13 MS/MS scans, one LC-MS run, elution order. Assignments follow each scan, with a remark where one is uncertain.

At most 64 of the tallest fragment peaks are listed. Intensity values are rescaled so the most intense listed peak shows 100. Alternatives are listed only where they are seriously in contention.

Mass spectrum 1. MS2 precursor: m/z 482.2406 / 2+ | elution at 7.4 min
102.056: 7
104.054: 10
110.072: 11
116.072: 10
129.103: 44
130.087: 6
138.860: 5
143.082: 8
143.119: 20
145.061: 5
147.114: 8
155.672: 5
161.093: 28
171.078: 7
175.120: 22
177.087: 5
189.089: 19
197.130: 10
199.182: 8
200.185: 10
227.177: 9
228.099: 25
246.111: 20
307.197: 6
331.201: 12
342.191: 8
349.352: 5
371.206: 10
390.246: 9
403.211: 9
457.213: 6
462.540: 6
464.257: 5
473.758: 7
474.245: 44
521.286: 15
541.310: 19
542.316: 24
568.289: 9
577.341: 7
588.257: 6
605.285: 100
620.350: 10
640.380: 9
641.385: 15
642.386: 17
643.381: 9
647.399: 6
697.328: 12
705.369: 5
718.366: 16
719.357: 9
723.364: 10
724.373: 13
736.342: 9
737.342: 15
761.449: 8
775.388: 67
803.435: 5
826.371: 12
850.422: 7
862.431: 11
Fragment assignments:
* 104.054 = immonium M
* 145.061 = internal-SG
* 161.093 = a2
* 171.078 = b2-18
* 175.120 = y1
* 189.089 = b2
* 228.099 = b3-18
* 246.111 = b3
* 403.211 = y3
* 457.213 = y4-17
* 474.245 = y4
* 588.257 = y5-17
* 605.285 = y5
* 718.366 = y6
* 775.388 = y7
* 862.431 = y8
Interpretation: TSGIMANNR, probability 0.99
Modified residues: none
Formula: C37H66N14O14S
Share of listed intensity explained: 45%
Neutral mass: 962.467 Da
Order not shown by the fragments: none
Apparently also in the isolation window: NRAPEEEVMSKR [z=3] - b3 342.191, y3 390.246, y4 521.286, b5 568.289, b6 697.328, b7 826.371

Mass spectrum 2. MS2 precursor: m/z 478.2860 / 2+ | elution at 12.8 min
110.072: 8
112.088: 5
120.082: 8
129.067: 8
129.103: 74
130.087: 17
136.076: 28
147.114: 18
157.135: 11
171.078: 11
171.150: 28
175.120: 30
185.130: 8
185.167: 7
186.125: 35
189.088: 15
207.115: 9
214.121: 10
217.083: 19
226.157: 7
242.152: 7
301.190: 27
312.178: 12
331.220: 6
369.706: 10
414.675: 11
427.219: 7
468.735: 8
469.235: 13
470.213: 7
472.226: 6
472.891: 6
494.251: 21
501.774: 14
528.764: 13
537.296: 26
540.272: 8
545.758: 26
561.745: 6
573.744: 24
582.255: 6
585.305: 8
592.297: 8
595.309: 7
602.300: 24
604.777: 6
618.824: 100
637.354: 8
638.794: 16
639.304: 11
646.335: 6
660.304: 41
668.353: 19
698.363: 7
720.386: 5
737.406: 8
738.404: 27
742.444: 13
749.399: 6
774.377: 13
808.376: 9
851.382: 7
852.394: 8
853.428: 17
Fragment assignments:
* 129.103 = y1-18
* 130.087 = y1-17
* 147.114 = y1
* 186.125 = a2
* 214.121 = b2
* 242.152 = y5-18^2
* 301.190 = y3
* 742.444 = y7
Interpretation: NVLQTVPGK, probability 0.90
Modified residues: none
Formula: C42H74N12O13
Share of listed intensity explained: 20%
Neutral mass: 954.557 Da
Order not shown by the fragments: N1-V2, L3-V6, P7-G8

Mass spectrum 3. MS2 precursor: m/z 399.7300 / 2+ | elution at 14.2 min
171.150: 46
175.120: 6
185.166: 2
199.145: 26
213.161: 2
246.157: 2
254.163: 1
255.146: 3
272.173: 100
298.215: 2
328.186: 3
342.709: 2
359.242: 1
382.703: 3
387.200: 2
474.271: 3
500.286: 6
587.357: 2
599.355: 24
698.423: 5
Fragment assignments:
* 175.120 = y1
* 246.157 = y2
* 342.709 = y6^2
* 359.242 = y3
* 474.271 = y4
* 587.357 = y5
Interpretation: NPIDLAR, probability 0.90
Modified residues: none
Formula: C34H59N11O11
Share of listed intensity explained: 7%
Neutral mass: 797.445 Da
Order not shown by the fragments: none
Apparently also in the isolation window: VVVLDPR [z=2] - b2 199.145, y2 272.173, b3 298.215, y3 387.200, y4 500.286, y5 599.355, y6 698.423

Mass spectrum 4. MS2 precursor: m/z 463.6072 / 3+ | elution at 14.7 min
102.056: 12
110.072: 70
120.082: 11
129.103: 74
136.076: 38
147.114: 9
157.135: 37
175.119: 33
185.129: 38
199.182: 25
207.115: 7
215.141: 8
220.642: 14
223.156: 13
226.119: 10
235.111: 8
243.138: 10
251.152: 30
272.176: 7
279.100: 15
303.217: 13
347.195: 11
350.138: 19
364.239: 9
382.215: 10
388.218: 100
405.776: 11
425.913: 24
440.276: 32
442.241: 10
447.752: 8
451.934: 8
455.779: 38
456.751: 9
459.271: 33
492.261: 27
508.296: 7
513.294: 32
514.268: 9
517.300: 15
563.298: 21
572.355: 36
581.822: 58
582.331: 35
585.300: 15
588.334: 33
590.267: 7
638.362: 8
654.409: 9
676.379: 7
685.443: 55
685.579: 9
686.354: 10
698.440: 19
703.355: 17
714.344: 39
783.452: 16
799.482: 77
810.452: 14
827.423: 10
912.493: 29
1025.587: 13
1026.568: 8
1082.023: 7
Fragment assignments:
* 102.056 = immonium E
* 110.072 = immonium H
* 175.119 = y1
* 199.182 = a2
* 220.642 = y3^2
* 303.217 = y2
* 364.239 = b3
* 388.218 = y9^3
* 425.913 = y10^3
* 440.276 = y3
* 447.752 = y7-18^2
* 456.751 = y7^2
* 513.294 = y8^2
* 581.822 = y9^2
* 638.362 = y10^2
* 654.409 = y5
* 783.452 = y6
* 912.493 = y7
* 1025.587 = y8
Interpretation: LLHLEETLHKR, probability 0.99
Modified residues: none
Formula: C62H105N19O17
Share of listed intensity explained: 36%
Neutral mass: 1387.800 Da
Order not shown by the fragments: T7-L8
Apparently also in the isolation window: KNLLGNLR [z=2] - y4 459.271, y5 572.355, y6 685.443, y7 799.482

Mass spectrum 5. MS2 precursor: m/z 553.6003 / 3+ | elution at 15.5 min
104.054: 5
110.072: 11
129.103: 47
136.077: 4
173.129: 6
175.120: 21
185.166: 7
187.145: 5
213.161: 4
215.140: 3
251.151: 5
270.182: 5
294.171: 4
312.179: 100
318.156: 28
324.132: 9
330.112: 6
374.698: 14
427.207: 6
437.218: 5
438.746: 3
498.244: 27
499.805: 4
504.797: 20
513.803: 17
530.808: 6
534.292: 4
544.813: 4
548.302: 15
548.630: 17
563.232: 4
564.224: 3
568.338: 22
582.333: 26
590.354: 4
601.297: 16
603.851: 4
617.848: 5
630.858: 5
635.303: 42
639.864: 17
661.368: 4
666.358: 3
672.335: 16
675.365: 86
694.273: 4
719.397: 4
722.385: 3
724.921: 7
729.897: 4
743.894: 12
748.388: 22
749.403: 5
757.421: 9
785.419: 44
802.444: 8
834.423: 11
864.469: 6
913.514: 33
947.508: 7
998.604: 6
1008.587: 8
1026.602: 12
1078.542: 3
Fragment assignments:
* 104.054 = immonium M
* 129.103 = y1-18
* 136.077 = immonium Y
* 330.112 = b3-17
* 563.232 = b5-18
* 590.354 = y5
* 694.273 = b6-18
* 719.397 = y6
* 834.423 = y7
* 947.508 = y8
* 1078.542 = y9
Interpretation: QAM(ox)AYMLDEDTVKK, probability 0.90
Modified residues: oxidation on M3
Formula: C70H115N17O25S2
Share of listed intensity explained: 11%
Neutral mass: 1657.779 Da
Order not shown by the fragments: Q1-Y5, D10-K14
Apparently also in the isolation window: SLREDALKLHADHR [z=3] - y1 175.120, y2 312.179, y3 427.207, y4 498.244, b5 601.297, y5 635.303, b6 672.335, y6 748.388, b7 785.419, b8 913.514, b9 1026.602

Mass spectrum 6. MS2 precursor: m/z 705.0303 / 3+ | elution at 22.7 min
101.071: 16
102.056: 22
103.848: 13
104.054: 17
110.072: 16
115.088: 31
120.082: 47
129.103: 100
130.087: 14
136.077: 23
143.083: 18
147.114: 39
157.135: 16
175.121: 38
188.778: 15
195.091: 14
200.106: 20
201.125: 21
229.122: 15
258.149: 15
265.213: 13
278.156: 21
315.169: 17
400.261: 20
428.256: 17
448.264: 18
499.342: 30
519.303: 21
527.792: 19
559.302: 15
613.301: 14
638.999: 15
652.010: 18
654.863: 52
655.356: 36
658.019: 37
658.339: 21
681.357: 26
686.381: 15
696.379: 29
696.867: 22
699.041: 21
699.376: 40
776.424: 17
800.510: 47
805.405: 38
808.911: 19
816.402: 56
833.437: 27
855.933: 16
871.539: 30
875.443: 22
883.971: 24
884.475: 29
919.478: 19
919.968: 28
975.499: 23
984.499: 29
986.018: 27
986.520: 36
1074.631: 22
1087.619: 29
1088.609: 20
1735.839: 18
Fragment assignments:
* 102.056 = immonium E
* 115.088 = a2
* 120.082 = immonium F
* 129.103 = y1-18
* 130.087 = y1-17
* 143.083 = b2
* 147.114 = y1
* 200.106 = b3
* 258.149 = y2-18
* 654.863 = y10^2
* 681.357 = y17^3
* 699.041 = precursor-18^3
* 699.376 = precursor-18^3 iso1
* 776.424 = y12^2
* 805.405 = b8
* 833.437 = y13^2
* 875.443 = y14-17^2
* 883.971 = y14^2
* 884.475 = y14^2 iso1
* 919.478 = b16^2
* 975.499 = b17-17^2
* 986.018 = y16^2
* 986.520 = y16^2 iso1
Interpretation: AAGFTNKDDRLPEFFKEK, probability 0.90
Modified residues: none
Formula: C96H145N25O29
Share of listed intensity explained: 44%
Neutral mass: 2112.069 Da
Order not shown by the fragments: K7-D8, D9-K16

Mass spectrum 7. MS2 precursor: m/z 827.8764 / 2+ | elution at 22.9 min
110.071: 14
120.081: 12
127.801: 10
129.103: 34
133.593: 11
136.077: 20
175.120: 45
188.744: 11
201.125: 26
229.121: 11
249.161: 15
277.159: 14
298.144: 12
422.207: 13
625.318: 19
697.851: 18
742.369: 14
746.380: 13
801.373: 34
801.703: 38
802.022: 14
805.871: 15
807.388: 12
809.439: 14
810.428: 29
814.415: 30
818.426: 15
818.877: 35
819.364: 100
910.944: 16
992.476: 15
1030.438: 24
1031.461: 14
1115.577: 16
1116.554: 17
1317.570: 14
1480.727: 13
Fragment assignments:
* 136.077 = immonium Y
* 175.120 = y1
* 422.207 = y3-17
* 625.318 = y4
* 818.877 = precursor-18^2
* 819.364 = precursor-17^2
* 1030.438 = b9
* 1317.570 = b11
Interpretation: NGGRENWSEWTYR, probability 0.90
Modified residues: none
Formula: C72H99N23O23
Share of listed intensity explained: 35%
Neutral mass: 1653.738 Da
Order not shown by the fragments: N1-E9, W10-T11

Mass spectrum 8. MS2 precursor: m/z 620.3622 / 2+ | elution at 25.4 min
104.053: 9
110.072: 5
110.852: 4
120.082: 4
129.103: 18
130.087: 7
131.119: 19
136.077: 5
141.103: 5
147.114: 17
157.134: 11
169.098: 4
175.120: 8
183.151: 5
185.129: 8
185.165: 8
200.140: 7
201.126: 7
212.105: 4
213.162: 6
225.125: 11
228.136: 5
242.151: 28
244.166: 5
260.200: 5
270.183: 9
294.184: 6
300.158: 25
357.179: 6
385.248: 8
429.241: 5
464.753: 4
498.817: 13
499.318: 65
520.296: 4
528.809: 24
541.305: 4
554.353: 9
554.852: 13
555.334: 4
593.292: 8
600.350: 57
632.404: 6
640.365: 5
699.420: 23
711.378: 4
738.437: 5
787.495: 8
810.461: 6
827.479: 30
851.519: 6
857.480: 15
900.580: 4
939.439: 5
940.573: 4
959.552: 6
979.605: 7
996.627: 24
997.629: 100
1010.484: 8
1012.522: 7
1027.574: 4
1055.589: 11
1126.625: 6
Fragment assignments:
* 157.134 = a2
* 175.120 = y1
* 185.129 = b2
* 300.158 = b3
* 357.179 = internal-DIQ
* 541.305 = b5
* 600.350 = y5
* 640.365 = b6
* 699.420 = y6
* 810.461 = y7-17
* 827.479 = y7
* 940.573 = y8
* 1055.589 = y9
* 1126.625 = y10
Interpretation: LADIQVPSLQR, probability 0.99
Modified residues: none
Formula: C54H94N16O17
Share of listed intensity explained: 26%
Neutral mass: 1238.710 Da
Order not shown by the fragments: P7-Q10

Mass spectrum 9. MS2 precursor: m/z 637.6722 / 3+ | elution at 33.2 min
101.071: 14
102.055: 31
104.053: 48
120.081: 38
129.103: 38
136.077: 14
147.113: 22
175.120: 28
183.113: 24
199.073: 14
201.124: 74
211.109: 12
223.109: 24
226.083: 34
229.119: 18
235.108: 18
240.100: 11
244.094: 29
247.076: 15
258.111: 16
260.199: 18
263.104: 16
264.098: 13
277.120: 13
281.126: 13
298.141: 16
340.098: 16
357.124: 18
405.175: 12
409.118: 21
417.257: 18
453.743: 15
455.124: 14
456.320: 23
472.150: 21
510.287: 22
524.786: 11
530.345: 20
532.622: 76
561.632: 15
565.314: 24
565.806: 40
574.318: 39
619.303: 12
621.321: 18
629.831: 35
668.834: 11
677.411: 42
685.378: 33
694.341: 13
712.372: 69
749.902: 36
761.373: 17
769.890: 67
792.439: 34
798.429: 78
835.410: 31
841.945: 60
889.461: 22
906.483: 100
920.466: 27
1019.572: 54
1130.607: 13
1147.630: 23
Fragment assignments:
* 102.055 = a1
* 129.103 = y1-18
* 147.113 = y1
* 201.124 = a2
* 211.109 = b2-18
* 229.119 = b2
* 260.199 = y2
* 298.141 = b3-18
* 456.320 = y4
* 532.622 = y13^3
* 561.632 = y14^3
* 685.378 = y11^2
* 749.902 = y12^2
* 798.429 = y13^2
* 841.945 = y14^2
Interpretation: EVSPEEEWARLEPVLK, probability 0.90
Modified residues: none
Formula: C86H135N21O28
Share of listed intensity explained: 30%
Neutral mass: 1909.995 Da
Order not shown by the fragments: E1-V2, E6-E12, P13-V14
Apparently also in the isolation window: ENMDFEQINDFLNKR [z=3] - y1 175.120, b2 244.094, y3 417.257, y4 530.345, y5 677.411, y6 792.439, y7 906.483, y8 1019.572, y9 1147.630

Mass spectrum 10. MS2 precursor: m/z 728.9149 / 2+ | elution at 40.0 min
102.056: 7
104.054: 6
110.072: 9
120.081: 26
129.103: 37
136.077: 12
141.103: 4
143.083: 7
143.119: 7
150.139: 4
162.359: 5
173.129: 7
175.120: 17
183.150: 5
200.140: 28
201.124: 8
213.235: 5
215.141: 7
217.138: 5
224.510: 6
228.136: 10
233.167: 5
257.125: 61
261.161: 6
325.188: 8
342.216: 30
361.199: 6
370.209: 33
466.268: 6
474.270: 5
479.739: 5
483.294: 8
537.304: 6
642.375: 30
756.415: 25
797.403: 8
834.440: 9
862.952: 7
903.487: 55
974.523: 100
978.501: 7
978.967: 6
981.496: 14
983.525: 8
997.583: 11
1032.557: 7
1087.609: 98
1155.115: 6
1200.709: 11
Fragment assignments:
* 120.081 = immonium F
* 143.083 = b2
* 175.120 = y1
* 200.140 = internal-NI-28
* 228.136 = internal-NI
* 257.125 = b3
* 342.216 = a4
* 361.199 = y2
* 370.209 = b4
* 466.268 = b5-17
* 483.294 = b5
* 537.304 = b6-17
* 642.375 = y5
* 756.415 = y6
* 903.487 = y7
* 974.523 = y8
* 983.525 = b10
* 1087.609 = y9
Interpretation: AANILAFNPALWR, probability 0.99
Modified residues: none
Formula: C69H105N19O16
Share of listed intensity explained: 69%
Neutral mass: 1455.815 Da
Order not shown by the fragments: P9-A10

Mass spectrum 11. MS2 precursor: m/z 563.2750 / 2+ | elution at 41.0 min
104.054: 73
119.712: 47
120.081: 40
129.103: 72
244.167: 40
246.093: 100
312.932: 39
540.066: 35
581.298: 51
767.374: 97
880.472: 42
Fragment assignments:
* 104.054 = immonium M
* 120.081 = immonium F
* 246.093 = b2
* 581.298 = y4
* 767.374 = y5
Interpretation: MNIWQMFR, probability 0.90
Modified residues: none
Formula: C51H76N14O11S2
Share of listed intensity explained: 57%
Neutral mass: 1124.535 Da
Order not shown by the fragments: M1-N2, Q5-R8

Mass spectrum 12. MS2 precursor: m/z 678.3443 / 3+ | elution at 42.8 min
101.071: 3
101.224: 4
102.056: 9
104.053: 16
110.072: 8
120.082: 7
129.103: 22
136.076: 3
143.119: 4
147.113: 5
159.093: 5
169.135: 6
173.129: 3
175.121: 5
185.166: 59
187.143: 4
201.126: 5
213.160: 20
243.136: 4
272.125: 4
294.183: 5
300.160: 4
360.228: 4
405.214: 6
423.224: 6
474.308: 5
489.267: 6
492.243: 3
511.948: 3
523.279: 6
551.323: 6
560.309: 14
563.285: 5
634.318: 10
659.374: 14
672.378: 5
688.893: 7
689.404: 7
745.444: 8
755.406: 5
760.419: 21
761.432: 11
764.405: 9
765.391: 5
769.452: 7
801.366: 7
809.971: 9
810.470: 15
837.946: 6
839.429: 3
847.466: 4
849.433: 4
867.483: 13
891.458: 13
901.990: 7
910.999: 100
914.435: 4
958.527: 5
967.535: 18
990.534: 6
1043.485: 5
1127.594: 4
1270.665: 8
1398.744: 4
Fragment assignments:
* 101.071 = immonium Q
* 102.056 = immonium E
* 104.053 = immonium M
* 129.103 = y1-18
* 147.113 = y1
* 159.093 = immonium W
* 201.126 = y2-17
* 272.125 = internal-AEA
* 360.228 = y4
* 489.267 = y5
* 560.309 = y6
* 659.374 = y7
* 760.419 = y8
* 801.366 = b8
* 891.458 = y9
* 914.435 = b9
* 990.534 = y10
* 1043.485 = b10
Interpretation: WSQAEAAGLEVMTVAEAAAK, probability 0.99
Modified residues: none
Formula: C88H141N23O30S
Share of listed intensity explained: 27%
Neutral mass: 2032.011 Da
Order not shown by the fragments: W1-G8

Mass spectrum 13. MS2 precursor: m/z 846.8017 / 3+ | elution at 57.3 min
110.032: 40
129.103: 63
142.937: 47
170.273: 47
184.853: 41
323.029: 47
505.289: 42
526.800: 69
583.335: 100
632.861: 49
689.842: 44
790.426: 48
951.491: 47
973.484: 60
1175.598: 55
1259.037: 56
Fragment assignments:
* 526.800 = b10^2
* 583.335 = b11^2
* 632.861 = b12^2
* 973.484 = y9
* 1175.598 = y11
Interpretation: KVITDHSTIGIVVTTDGSITDIPR, probability 0.60
Neutral mass: 2537.383 Da

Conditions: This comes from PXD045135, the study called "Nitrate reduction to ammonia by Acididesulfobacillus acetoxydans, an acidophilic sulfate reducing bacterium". The sample was sourced from Acididesulfobacillus acetoxydans. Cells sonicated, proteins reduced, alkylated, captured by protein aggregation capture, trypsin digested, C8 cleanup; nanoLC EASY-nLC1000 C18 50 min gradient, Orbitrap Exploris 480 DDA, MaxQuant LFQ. Conditions of this sample: strain: DSM 29876; material: cells; medium: anoxic basal medium with glycerol and yeast extract; time: mid-exponential phase; treatment: nitrate as electron acceptor (20 mM nitrate). Digest: trypsin. The mass spectrometer used was Orbitrap Exploris 480, with HCD as the fragmentation method.